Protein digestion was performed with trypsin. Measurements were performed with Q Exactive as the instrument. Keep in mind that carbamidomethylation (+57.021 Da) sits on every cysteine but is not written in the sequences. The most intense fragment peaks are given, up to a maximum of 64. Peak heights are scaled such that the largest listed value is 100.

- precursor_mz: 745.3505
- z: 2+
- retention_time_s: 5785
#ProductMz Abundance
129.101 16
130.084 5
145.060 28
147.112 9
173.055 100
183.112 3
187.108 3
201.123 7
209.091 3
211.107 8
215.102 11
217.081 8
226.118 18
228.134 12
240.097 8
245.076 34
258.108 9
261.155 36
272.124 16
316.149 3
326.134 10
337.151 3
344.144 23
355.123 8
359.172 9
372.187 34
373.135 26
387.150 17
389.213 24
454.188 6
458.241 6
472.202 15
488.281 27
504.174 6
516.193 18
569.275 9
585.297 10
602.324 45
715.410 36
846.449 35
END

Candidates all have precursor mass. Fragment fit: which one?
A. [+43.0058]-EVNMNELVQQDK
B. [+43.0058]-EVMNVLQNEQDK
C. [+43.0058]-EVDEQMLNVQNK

C, i.e. [+43.0058]-EVDEQMLNVQNK. A count of matched b and y ions gives 3 for A, 3 for B and 11 for C.

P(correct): 0.90
Peaks accounted for:
129.101: y1-H2O
130.084: y1-NH3
145.060: a1
147.112: y1
173.055: b1
187.108: internal VD-CO
215.102: internal VD
217.081: internal DE-CO
228.134: internal LN
240.097: internal EQ-H2O
245.076: internal DE
258.108: internal EQ
261.155: y2
272.124: b2
326.134: internal VDE-H2O
344.144: internal VDE
355.123: internal DEQ-H2O
359.172: internal MLN
372.187: y3-NH3
373.135: internal DEQ
387.150: b3
389.213: y3
458.241: internal MLNV
472.202: internal VDEQ
488.281: y4
504.174: internal DEQM
516.193: b4
585.297: y5-NH3
602.324: y5
715.410: y6
846.449: y7